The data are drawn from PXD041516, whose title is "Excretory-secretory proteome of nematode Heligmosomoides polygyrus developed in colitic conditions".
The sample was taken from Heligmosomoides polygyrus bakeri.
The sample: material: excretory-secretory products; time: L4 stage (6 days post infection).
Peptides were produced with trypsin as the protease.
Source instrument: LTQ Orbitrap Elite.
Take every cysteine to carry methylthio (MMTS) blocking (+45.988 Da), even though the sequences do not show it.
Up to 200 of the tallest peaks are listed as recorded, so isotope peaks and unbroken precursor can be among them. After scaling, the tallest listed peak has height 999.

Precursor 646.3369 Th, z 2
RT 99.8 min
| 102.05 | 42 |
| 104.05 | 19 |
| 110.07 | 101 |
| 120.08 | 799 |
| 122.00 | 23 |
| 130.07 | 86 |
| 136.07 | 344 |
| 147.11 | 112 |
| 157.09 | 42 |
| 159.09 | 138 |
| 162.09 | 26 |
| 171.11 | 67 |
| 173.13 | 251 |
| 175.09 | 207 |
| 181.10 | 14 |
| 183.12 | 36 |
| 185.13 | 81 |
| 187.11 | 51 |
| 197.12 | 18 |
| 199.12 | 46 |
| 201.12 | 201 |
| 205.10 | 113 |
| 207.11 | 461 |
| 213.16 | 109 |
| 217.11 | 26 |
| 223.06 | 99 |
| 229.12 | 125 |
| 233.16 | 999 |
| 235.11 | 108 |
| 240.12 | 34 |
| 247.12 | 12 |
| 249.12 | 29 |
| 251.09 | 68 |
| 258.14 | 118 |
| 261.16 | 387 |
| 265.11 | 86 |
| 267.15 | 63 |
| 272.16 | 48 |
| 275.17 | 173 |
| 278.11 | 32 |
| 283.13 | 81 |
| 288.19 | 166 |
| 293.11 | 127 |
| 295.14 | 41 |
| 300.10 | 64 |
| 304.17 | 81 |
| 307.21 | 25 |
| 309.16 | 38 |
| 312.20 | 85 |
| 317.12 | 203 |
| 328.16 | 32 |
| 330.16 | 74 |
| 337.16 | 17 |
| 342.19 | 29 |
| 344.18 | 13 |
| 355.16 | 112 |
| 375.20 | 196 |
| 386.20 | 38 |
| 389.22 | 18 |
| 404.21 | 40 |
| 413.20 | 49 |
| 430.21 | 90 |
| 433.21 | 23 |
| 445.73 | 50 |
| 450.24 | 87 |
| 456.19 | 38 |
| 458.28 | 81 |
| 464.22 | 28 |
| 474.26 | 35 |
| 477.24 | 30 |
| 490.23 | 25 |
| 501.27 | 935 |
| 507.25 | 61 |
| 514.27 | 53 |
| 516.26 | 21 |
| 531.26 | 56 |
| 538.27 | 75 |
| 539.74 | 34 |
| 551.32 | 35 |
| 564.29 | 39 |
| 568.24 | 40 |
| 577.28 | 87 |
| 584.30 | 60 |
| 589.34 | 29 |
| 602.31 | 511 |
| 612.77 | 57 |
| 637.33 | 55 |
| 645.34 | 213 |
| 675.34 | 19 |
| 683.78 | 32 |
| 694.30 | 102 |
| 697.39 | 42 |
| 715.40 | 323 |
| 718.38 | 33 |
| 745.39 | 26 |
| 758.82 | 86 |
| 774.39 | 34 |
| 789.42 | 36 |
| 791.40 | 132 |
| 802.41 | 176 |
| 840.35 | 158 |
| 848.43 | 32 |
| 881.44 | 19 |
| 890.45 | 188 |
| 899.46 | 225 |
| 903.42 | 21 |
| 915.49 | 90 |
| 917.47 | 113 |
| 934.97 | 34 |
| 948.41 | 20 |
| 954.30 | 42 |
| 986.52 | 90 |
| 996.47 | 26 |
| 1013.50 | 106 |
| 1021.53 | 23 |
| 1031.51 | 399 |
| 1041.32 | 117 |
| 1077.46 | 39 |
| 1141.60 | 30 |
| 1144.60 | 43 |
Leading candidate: FLNW[+15.9949]LTPEQK
Conf.: 0.90
Other candidates: none
Monoisotopic mass: 1290.6608 Da | Intensity explained: 49% | Bonds covered: 8 of 9 | Neutral mass: 1290.659 Da | Order not shown by the fragments: Q9-K10
Peak annotations:
102.05,imm. E
120.08,imm. F
159.09,imm. W
233.16,a2
261.16,b2
275.17,y2
317.12,int. NW[+15.9949]
355.16,int. PEQ
375.20,b3
386.20,y3-H2O
404.21,y3
430.21,int. LNW[+15.9949]
450.24,y7-H2O²⁺
501.27,y4
507.25,y8-H2O²⁺
516.26,y8²⁺
531.26,int. NW[+15.9949]LT
564.29,y9-NH3²⁺
577.28,b4
584.30,y5-H2O
602.31,y5
637.33,precursor-H2O²⁺
697.39,y6-H2O
715.40,y6
774.39,b6-NH3
899.46,y7-H2O
917.47,y7
1013.50,y8-H2O
1031.51,y8
1144.60,y9